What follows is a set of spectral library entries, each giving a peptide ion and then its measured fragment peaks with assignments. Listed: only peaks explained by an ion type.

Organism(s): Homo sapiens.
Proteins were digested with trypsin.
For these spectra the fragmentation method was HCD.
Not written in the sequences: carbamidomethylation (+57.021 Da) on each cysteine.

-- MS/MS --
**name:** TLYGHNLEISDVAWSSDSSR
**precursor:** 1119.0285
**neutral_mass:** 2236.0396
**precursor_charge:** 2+
m/z;Intensity;annotation
110.072;22;Imm-H
136.076;8;Imm-Y
167.093;6;internal GH-CO
175.118;9;y1
187.144;15;a2
195.088;11;internal GH
215.139;11;b2
252.109;13;internal HN
262.150;6;y2
309.132;12;internal GHN
349.183;58;y3
358.149;10;internal YGH
360.191;3;b3-H2O
422.215;5;internal GHNL
464.208;9;y4
472.193;10;internal YGHN
494.236;5;internal HNLE
544.288;36;a5
551.248;27;y5
554.272;11;b5-H2O
572.284;40;b5
638.275;60;y6
658.332;6;a6
668.313;5;b6-H2O
669.300;8;b6-NH3
686.324;52;b6
771.414;11;a7
781.400;7;b7-H2O
782.387;8;b7-NH3
799.411;36;b7
807.324;3;y7-NH3
824.353;46;y7
892.922;2;y16-H2O^2+
893.411;10;y16-NH3^2+
895.390;57;y8
900.464;2;a8
901.918;35;y16^2+
910.447;5;b8-H2O
911.428;9;b8-NH3
921.912;5;y17-NH3^2+
928.451;41;b8
930.430;27;y17^2+
994.457;61;y9
1011.962;39;y18^2+
1023.524;2;b9-H2O
1024.512;7;b9-NH3
1041.538;28;b9
1109.491;23;y10
1110.021;37;precursor-H2O^2+
1110.518;77;precursor-NH3^2+
1178.509;3;y11-H2O
1196.519;100;y11
1226.568;2;b11-NH3
1243.594;20;b11
1309.602;62;y12
1342.670;17;b12
1413.707;16;b13
1420.631;5;y13-H2O
1438.646;69;y13
1551.724;50;y14
1599.795;12;b14
1648.757;9;y15-NH3
1665.774;60;y15
1802.818;6;y16
1859.853;8;y17
ID confidence: 0.99

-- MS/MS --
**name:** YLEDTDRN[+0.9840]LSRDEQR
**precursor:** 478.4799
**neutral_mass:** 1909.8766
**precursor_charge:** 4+
m/z;Intensity;annotation
136.077;58;Imm-Y
175.120;2;y1
249.161;27;a2
277.158;6;b2
303.180;8;y2
343.665;1;y5-NH3^2+
392.205;7;y9^3+
432.226;2;y3
452.241;19;y7^2+
464.232;17;y11^3+
488.215;2;internal DTDR
502.574;13;y12^3+
545.588;100;y13^3+
583.283;70;y14^3+
687.319;3;y11-NH3^2+
ID confidence: 0.99

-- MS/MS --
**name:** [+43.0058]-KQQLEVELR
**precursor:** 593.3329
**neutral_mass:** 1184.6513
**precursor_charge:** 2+
m/z;Intensity;annotation
84.045;19;Imm-E-H2O
84.082;84;Imm-K-NH3
86.097;53;Imm-L/I
101.072;26;Imm-Q
101.108;6;Imm-K
102.056;9;Imm-E
112.087;5;Imm-R-NH3
158.090;8;y1-NH3
172.107;9;b1
175.119;63;y1
215.139;5;internal LE-CO
243.133;9;internal LE
257.124;7;internal QQ
271.176;12;y2-NH3
282.155;7;b2-H2O
283.140;39;b2-NH3
288.203;94;y2
300.167;22;b2
400.219;5;y3-NH3
411.197;9;b3-NH3
417.246;33;y3
498.777;28;y8-H2O^2+
516.314;61;y4
584.820;21;precursor-NH3^2+
627.349;15;y5-H2O
645.356;90;y5
758.441;100;y6
868.489;12;y7-H2O
869.477;21;y7-NH3
886.498;51;y7
997.534;17;y8-NH3
1014.556;31;y8
ID confidence: 0.99

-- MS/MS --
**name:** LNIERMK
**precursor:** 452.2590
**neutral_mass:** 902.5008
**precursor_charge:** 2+
m/z;Intensity;annotation
129.103;22;y1-H2O
130.086;8;y1-NH3
147.113;15;y1
200.140;20;a2
211.107;18;b2-NH3
228.134;58;b2
278.154;2;y2
338.694;8;y5^2+
387.200;2;y6-NH3^2+
395.716;36;y6^2+
399.234;2;internal IER
434.257;19;y3
443.745;16;precursor-NH3^2+
513.280;6;internal NIER
530.276;2;internal IERM
545.288;3;y4-H2O
563.298;61;y4
626.367;6;b5
658.370;4;y5-H2O
659.356;3;y5-NH3
676.381;100;y5
757.397;7;b6
773.400;25;y6-NH3
790.424;90;y6
ID confidence: 0.99

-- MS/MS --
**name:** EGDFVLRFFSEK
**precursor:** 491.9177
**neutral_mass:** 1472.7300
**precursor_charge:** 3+
m/z;Intensity;annotation
102.055;21;a1
120.081;100;Imm-F
129.102;17;y1-H2O
130.087;13;y1-NH3
147.113;23;y1
169.061;21;b2-H2O
235.109;17;internal FS
258.147;8;y2-H2O
276.158;8;y2
284.087;13;b3-H2O
320.127;3;internal GDF
363.187;12;y3
407.221;6;y6^2+
431.160;5;b4-H2O
463.761;12;y7^2+
513.294;20;y8^2+
586.835;10;y9^2+
672.866;6;y11^2+
799.427;4;b7-H2O
ID confidence: 0.99

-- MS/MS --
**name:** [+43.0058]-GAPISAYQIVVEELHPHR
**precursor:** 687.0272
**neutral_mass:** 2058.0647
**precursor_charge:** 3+
m/z;Intensity;annotation
269.124;16;b3
298.175;14;internal PIS
322.137;5;internal SAY
369.212;7;internal APIS
382.205;5;b4
409.230;65;y3
450.198;9;internal SAYQ
504.278;5;internal YQIV
532.275;6;internal PISAY
546.289;26;y4
558.299;6;y9^2+
614.846;9;y10^2+
630.006;47;y16^3+
659.371;14;y5
660.335;10;internal PISAYQ
670.358;7;y11-NH3^2+
678.874;9;y11^2+
760.402;22;y12^2+
788.415;11;y6
795.921;17;y13^2+
830.924;4;y14-NH3^2+
839.437;100;y14^2+
895.977;24;y15^2+
917.456;23;y7
1016.525;38;y8
1115.593;41;y9
1228.673;14;y10
1356.745;9;y11
ID confidence: 0.99